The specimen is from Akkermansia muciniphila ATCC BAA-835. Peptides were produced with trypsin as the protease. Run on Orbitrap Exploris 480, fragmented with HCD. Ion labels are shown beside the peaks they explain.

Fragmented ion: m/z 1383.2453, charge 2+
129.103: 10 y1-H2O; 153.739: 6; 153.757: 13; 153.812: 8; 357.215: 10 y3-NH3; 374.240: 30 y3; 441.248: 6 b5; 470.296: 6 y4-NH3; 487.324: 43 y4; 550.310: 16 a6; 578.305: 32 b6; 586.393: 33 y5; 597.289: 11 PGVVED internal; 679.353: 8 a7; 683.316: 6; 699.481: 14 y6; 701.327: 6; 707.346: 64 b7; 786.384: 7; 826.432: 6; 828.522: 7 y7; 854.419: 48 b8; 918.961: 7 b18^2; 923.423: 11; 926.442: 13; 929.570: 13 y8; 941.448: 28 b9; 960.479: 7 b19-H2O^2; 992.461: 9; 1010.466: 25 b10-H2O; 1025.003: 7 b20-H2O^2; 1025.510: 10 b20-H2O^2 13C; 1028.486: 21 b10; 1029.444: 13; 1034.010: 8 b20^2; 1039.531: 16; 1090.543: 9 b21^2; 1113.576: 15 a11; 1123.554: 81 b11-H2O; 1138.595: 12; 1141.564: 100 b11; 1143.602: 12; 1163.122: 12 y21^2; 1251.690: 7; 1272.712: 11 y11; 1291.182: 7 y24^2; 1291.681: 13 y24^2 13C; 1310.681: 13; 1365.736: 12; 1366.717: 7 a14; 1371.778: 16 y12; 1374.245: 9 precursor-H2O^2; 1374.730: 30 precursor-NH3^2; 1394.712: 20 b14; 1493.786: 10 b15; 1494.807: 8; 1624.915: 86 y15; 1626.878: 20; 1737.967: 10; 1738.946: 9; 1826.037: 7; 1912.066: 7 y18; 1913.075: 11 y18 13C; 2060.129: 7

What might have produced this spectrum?
IAGAQHEFSSLPGVVEDVTEIVLNLK
Posterior probability: 99%
Lower-ranked matches: none found